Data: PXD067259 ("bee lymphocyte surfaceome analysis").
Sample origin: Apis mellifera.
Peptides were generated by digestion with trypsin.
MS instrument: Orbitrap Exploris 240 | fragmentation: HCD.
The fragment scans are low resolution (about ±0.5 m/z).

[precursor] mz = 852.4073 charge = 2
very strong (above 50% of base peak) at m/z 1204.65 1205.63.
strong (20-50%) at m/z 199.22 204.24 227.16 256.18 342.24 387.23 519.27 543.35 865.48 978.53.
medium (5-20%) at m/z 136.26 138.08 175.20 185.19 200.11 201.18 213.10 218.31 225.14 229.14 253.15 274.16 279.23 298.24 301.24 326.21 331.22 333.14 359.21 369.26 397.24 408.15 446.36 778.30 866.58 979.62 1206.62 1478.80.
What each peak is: 175.20 [y1 +R], 519.27 [y4 +SQE], 778.30 [y7 +GSD], 865.48 [y8 +S], 978.53 [y9 +L], 1204.65 [y11 +PE], 227.16 [b2 +LL], 342.24 [b3 +D], 199.22 [a2], 866.58 [y8 iso1], 979.62 [y9 iso1], 1205.63 [y11 iso1]
Call: LLDSAPELSGSDSQER (99%)
Mods: none; Calculated mass: 1702.8010 Da; Mass error: -0.5 ppm; Protein's organism: Apis mellifera; Measured neutral mass: 1702.800 Da